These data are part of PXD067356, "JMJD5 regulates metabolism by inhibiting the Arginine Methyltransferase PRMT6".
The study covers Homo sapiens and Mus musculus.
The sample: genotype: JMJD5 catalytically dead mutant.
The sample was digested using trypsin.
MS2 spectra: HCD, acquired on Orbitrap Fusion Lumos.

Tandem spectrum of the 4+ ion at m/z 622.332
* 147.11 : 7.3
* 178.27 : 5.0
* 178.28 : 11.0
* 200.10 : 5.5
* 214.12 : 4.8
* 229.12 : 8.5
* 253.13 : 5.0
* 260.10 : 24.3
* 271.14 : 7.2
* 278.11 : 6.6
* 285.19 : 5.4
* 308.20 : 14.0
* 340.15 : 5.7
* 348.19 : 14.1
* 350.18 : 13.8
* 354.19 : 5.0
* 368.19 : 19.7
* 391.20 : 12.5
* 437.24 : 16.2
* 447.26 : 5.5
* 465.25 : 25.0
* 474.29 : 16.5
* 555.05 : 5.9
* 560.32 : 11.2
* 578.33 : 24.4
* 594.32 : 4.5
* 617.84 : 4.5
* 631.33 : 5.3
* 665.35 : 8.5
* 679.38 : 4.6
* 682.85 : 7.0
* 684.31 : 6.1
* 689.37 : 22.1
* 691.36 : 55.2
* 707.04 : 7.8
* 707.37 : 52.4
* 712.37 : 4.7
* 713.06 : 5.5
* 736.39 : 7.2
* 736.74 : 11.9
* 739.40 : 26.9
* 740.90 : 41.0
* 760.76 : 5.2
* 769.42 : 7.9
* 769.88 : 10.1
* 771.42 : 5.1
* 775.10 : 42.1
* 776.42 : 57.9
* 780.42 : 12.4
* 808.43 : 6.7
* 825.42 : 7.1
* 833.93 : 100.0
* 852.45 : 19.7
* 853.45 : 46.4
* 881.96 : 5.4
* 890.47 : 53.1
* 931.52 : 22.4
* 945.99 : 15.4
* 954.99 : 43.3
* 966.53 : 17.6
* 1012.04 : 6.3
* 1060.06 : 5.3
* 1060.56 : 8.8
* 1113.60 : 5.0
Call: QAAPPIELDAVW(+3.99)EDIRERFVK - 0.85
Mods: oxidation to kynurenine on W12 | Explained intensity: 64% | Protein's organism: Homo sapiens | Residues whose order the peaks leave open: Q1-A2, W12-D14, I15-V20
Fragment assignments: y1 = 147.11 | b2 = 200.10 | int. LD = 229.12 | b3-H2O = 253.13 | b3 = 271.14 | int. PPI = 308.20 | b4-H2O = 350.18 | b4 = 368.19 | int. PPIE = 437.24 | b5 = 465.25 | y7²⁺ = 474.29 | b6-H2O = 560.32 | b6 = 578.33 | int. PPIELD = 665.35 | a7 = 679.38 | y10-NH3²⁺ = 682.85 | y10²⁺ = 691.36 | y17³⁺ = 707.04 | b7 = 707.37 | y18³⁺ = 739.40 | y11²⁺ = 740.90 | y12²⁺ = 776.42 | y13-NH3²⁺ = 825.42 | y13²⁺ = 833.93 | y14-NH3²⁺ = 881.96 | y14²⁺ = 890.47 | y15-H2O²⁺ = 945.99 | y15²⁺ = 954.99 | y17²⁺ = 1060.06 | y17²⁺ iso1 = 1060.56